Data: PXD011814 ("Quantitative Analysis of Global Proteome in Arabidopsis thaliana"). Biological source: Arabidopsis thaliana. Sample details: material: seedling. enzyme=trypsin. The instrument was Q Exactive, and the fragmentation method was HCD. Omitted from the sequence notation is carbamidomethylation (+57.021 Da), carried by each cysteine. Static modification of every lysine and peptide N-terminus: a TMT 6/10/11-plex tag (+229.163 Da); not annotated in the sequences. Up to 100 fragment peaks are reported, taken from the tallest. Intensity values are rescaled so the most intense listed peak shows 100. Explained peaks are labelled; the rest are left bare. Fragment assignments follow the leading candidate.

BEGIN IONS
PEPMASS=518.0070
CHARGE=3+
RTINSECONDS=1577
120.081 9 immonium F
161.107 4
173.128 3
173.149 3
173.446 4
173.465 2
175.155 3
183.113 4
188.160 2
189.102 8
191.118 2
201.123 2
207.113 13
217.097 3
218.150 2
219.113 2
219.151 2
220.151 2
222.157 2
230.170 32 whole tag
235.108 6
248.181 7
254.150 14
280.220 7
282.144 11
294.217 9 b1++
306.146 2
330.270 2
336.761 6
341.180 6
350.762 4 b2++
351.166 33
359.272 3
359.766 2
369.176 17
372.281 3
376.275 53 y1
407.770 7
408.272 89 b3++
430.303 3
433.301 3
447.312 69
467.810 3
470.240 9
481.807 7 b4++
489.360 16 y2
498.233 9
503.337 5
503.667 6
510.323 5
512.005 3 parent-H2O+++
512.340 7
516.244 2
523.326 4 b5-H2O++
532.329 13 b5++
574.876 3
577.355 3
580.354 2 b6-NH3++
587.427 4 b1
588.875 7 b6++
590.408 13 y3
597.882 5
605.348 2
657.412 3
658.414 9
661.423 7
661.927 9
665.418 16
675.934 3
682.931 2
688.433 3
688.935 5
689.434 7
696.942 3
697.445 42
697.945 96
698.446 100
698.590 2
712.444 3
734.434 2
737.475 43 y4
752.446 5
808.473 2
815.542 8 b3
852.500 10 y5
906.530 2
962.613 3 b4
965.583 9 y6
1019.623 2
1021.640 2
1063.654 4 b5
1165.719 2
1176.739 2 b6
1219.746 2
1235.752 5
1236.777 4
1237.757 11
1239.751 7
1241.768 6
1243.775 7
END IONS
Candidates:
  KLDFTLK: 99%
Modified residues: only the fixed ones
Elemental formula: C65[13C]12H129N12[15N]3O17
Calculated mass: 1551.0005 Da
Measured neutral mass: 1550.999 Da
Residues whose order the peaks leave open: none